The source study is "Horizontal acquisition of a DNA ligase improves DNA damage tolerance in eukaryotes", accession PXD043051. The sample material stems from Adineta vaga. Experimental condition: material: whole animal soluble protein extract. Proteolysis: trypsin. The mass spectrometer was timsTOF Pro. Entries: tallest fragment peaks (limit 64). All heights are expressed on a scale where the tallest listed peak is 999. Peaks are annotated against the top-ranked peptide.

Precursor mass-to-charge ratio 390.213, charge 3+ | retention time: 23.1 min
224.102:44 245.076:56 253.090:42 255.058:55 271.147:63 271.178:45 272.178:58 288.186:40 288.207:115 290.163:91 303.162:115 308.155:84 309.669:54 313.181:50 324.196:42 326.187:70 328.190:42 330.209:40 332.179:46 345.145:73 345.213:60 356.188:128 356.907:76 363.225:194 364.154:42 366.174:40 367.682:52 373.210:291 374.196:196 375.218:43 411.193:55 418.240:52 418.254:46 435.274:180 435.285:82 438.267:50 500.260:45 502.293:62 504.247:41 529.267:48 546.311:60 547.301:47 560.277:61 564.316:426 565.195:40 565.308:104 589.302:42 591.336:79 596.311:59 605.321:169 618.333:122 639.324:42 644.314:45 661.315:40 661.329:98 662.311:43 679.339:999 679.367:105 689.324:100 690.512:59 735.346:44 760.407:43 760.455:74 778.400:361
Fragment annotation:
- y2 +LR, 288.21
- y3 +F, 435.27
- y4 +E, 564.32
- y5 +D, 679.34
- y6 +V, 778.40
- b5, 605.32
- b5 2+, 303.16
- b6 2+ +E, 367.68
- y2-NH3, 271.18
- y3-NH3, 418.24
- y4-H2O, 546.31
- y5-H2O, 661.33
- y5-NH3, 662.31
- y6-H2O, 760.41
- b3-H2O, 373.21
- b3-NH3, 374.20
- a3, 363.23
- int DE, 245.08
Potential peptides:
* RPHVDEFLR, 99%
PTMs: none
Theoretical neutral mass: 1167.6149 Da